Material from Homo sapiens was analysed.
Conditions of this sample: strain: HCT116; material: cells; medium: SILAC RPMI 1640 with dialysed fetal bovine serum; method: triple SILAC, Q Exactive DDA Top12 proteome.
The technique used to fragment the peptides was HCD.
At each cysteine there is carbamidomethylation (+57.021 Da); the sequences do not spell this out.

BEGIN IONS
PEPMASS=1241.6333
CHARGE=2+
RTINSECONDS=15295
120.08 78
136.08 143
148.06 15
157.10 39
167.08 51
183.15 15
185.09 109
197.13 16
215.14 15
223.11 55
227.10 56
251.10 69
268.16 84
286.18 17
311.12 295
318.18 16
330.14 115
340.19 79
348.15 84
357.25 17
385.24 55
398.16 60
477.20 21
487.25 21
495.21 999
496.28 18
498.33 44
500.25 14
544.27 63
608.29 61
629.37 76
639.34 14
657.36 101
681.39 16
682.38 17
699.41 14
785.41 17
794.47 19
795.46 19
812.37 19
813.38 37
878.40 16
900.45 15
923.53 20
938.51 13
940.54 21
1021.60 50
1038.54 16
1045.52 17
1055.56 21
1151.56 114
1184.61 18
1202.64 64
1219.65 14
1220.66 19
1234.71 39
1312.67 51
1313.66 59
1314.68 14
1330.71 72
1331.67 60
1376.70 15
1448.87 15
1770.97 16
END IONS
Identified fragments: 120.08 [Imm-F], 136.08 [Imm-Y], 148.06 [y1], 157.10 [internal-PS-CO], 167.08 [internal-PS-H2O], 185.09 [internal-PS], 197.13 [internal-TL-H2O], 215.14 [internal-TL], 223.11 [internal-SY-CO], 227.10 [internal-PE], 251.10 [internal-SY], 268.16 [b3-H2O], 286.18 [b3], 311.12 [y2], 318.18 [internal-LFG], 330.14 [internal-PSY-H2O], 340.19 [internal-PEL], 348.15 [internal-PSY], 357.25 [a4], 385.24 [b4], 398.16 [y3], 477.20 [y4-H2O], 487.25 [internal-PELF], 495.21 [y4], 498.33 [b5], 544.27 [internal-PELFG], 608.29 [y5], 657.36 [internal-PELFGL], 681.39 [b7-H2O], 682.38 [b7-NH3], 699.41 [b7], 794.47 [b8-H2O], 795.46 [b8-NH3], 923.53 [b9-NH3], 940.54 [b9], 1038.54 [b10-NH3], 1055.56 [b10], 1151.56 [y10], 1202.64 [b11], 1312.67 [b12-H2O], 1313.66 [b12-NH3], 1330.71 [b12]
Hits:
- ATLVLNSLQDFQPELFGLPSYE selected as M+1 (90%)
Mods: none
Formula: C115H173N25O36
Calculated monoisotopic mass: 2480.2475 Da
Explained intensity: 86%
Bonds covered: 13 of 21